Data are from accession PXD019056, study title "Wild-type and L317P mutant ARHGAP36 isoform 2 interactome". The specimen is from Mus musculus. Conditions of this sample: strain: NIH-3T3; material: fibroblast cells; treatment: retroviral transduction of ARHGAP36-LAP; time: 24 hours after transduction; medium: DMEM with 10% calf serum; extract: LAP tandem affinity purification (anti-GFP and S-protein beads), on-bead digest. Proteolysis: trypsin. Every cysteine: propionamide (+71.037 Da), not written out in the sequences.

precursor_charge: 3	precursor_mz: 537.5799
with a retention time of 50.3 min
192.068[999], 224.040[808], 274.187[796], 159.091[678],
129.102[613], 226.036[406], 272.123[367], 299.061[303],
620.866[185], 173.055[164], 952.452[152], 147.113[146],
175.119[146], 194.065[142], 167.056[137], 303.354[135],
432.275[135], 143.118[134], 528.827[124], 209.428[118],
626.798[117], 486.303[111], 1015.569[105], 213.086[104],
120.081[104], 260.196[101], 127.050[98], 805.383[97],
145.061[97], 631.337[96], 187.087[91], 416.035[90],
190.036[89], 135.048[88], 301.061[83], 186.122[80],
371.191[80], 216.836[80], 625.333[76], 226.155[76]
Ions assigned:
ion	m/z
y1 +R	175.12
y2 +V	274.19
y5 +EID	631.34
y6 +C	805.38
y7 +F	952.45
y10²⁺ +DGK	626.80
b2 +DG	173.06
a2	145.06
immonium F	120.08
immonium W	159.09
Best candidate: DGWDGKFCEIDVR 99%
PTMs: only the fixed ones; Precursor error: -1.0 ppm; Bonds covered: 7 of 12; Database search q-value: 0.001; Protein match: Protein delta homolog 1 (Dlk1, Q09163); Protein positions: 78-90; Taxon: Mus musculus; Order not fixed by the main ion series: D1-G2, D4-K6, E9-D11